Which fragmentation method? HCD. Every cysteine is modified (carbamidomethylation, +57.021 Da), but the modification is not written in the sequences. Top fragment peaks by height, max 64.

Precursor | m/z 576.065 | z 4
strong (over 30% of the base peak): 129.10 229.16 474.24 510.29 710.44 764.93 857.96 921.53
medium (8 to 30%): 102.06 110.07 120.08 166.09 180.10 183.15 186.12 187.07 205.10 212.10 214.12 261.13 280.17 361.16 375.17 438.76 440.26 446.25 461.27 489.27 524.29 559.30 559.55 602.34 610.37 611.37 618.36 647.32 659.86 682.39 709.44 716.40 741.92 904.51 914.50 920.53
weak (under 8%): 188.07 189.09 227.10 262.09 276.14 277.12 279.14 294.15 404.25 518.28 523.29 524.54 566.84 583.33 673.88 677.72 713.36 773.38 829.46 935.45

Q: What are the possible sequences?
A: IM[+15.9949]NVIGEPIDERGPIKTKQF
Confidence: confident, 99%
Competing matches: nothing close

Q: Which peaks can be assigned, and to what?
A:
mz,ion
166.09,y1
294.15,y2
523.29,y4
602.34,y10++
659.86,y11++
716.40,y12++
764.93,y13++
510.29,y13+++
857.96,y15++
914.50,y16++
261.13,b2
375.17,b3
474.24,b4
773.38,b7
276.14,y2-H2O
277.12,y2-NH3
446.25,a4
361.16,internal-M[+15.9949]NV
102.06,Imm-E
120.08,Imm-F

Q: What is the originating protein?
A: ATP synthase F(1) complex subunit beta, mitochondrial (ATP5F1B, P06576), residues 144 to 163.

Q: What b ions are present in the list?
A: b2, b3, b4 and b7.